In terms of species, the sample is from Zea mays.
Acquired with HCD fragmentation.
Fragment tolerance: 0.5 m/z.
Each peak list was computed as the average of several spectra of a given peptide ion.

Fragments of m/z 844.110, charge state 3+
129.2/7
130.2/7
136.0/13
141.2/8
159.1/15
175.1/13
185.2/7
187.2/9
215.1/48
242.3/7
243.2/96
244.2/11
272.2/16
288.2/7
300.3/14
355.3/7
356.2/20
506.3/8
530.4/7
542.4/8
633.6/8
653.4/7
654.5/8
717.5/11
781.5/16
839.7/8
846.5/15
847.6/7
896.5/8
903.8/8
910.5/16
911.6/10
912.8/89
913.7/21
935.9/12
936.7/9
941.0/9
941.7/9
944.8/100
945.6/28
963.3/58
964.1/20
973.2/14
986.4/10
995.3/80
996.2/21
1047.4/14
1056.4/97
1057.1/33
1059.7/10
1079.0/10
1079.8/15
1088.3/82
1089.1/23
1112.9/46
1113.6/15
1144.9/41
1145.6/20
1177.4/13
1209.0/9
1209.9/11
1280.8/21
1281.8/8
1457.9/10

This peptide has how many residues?
A total of 21 residues.

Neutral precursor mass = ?
In daltons, 2529.308, from (m/z − 1.00728) × 3.

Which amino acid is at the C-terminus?
R, that is, arginine.

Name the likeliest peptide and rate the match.
IEIWTPIRPSLSNIEQM[+15.9949]MSLR
Match confidence: 85%
Not ruled out: IEIWTPIRPSLSNIEQMM[+15.9949]SLR (confidence 15%)
The fragments leave the site open.

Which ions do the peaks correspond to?
immonium W at 159.1; y1 at 175.1; a2 at 215.1; b2 at 243.2; y2 at 288.2; b3 at 356.2; y4 at 506.3; b4 at 542.4; y5 at 653.4; y6 at 781.5; y14(2+) at 839.7; y7 at 910.5; y7 13C at 911.6; y16(2+) at 944.8; y17(2+) at 995.3; b18(2+) or y18-H2O(2+) at 1079.0; y18(2+) at 1088.3; y19(2+) at 1144.9; y20(2+) at 1209.0

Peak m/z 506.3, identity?
m/z 506.3, ion y4, the last 4 residues (MSLR), charge 1+.

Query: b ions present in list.
b2, b3 and b4.

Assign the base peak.
The m/z 944.8 peak is y16(2+), meaning the last 16 residues (PIRPSLSNIEQMMSLR), charge 2+.

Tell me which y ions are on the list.
y1, y2, y4, y5, y6, y7, y14, y16, y17, y18, y19 and y20.